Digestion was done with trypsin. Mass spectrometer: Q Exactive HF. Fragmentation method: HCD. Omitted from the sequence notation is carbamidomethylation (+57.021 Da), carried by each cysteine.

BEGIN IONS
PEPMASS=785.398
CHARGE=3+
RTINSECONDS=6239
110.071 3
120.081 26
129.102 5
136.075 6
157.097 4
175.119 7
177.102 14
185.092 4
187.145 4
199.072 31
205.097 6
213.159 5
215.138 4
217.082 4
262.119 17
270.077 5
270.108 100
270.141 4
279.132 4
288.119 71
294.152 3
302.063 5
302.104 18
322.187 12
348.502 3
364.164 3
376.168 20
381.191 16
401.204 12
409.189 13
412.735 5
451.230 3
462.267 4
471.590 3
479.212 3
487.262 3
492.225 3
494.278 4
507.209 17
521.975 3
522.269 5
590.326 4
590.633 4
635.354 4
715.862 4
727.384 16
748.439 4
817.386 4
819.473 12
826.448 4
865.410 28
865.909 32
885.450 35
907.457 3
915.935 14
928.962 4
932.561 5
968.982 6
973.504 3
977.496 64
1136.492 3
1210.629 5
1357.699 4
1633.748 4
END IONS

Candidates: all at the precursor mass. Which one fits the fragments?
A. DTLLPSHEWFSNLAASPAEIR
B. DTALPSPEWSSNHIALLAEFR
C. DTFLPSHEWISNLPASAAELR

B fits best. Series b and y, matched ions: 2 for A, 14 for B and 2 for C.

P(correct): 99%
Peak assignments: 175.119: y1; 322.187: y2; 451.230: y3; 522.269: y4; 635.354: y5; 748.439: y6; 819.473: y7; 932.561: y8; 885.450: y15(2+); 928.962: y16(2+); 977.496: y17(2+); 217.082: b2; 288.119: b3; 401.204: b4; 968.982: y17-17(2+); 199.072: b2-18; 270.108: b3-18; 157.097: internal-PS-28; 185.092: internal-PS; 110.071: imm. H; 120.081: imm. F